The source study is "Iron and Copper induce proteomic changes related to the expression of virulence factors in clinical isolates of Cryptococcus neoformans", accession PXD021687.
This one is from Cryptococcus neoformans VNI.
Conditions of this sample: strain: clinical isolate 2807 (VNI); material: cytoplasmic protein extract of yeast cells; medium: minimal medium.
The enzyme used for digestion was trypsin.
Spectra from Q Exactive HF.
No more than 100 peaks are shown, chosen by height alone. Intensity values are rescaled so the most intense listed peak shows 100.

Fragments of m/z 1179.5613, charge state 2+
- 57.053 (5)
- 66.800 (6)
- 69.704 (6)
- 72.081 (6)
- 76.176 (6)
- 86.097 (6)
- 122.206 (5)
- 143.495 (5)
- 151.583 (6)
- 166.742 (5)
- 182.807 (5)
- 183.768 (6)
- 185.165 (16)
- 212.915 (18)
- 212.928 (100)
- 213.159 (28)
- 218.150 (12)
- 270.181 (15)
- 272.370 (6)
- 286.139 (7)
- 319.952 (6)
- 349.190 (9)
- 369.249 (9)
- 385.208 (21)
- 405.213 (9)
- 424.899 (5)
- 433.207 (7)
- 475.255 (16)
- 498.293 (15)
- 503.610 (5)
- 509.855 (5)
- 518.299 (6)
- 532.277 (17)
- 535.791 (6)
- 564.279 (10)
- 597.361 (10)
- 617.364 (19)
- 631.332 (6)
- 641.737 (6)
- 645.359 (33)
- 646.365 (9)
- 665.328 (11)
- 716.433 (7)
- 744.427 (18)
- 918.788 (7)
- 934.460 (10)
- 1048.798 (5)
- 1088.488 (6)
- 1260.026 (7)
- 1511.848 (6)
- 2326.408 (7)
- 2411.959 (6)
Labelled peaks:
- 645.359: b6
- 213.159: b2
- 385.208: int DGLV
- 617.364: a6
- 744.427: b7
- 532.277: b5
- 475.255: b4
- 185.165: a2
- 270.181: int GLV
- 218.150: y2
- 665.328: y6
- 934.460: y9
- 564.279: y5
- 349.190: y3
- 646.365: b6 13C
- 286.139: int DGL
- 433.207: int LFDG
- 716.433: a7
- 72.081: V immonium
- 86.097: L/I immonium
Top candidate: VLFDGLVEYDDGTPATTSQMAK
Certainty: 0.90
Also possible: none in contention
Error: -0.7 ppm
Bond coverage: 10 of 21
Species: Cryptococcus neoformans
Precursor neutral mass: 2357.108 Da